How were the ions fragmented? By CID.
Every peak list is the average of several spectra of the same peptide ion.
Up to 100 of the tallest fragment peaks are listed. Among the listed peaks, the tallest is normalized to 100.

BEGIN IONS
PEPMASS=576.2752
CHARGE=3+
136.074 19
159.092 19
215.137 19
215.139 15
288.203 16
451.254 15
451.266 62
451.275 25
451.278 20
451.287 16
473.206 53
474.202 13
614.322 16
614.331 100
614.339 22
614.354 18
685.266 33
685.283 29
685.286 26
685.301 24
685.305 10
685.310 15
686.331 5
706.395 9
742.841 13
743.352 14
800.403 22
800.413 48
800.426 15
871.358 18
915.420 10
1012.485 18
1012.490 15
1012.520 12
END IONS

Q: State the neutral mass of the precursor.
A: 1725.804 Da, i.e. (m/z − 1.00728) × 3.

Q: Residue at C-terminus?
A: Arginine, R.

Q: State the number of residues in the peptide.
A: Its length is 13 residues.

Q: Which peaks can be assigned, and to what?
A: 136.074 is imm Y; 159.092 is imm W; 215.139 is a2; 288.203 is y2; 451.266 is y3; 473.206 is internal-PPYD; 474.202 is internal-PPYD iso1; 614.331 is y4; 685.283 is internal-PPYDPD; 685.310 is y10-H2O 2+; 742.841 is y11 2+; 743.352 is y11 2+ iso1; 800.413 is y5; 915.420 is y6; 1012.490 is y7

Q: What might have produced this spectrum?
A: ELPPYDPDWYYIR [99%]

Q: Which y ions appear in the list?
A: y2, y3, y4, y5, y6, y7 and y11.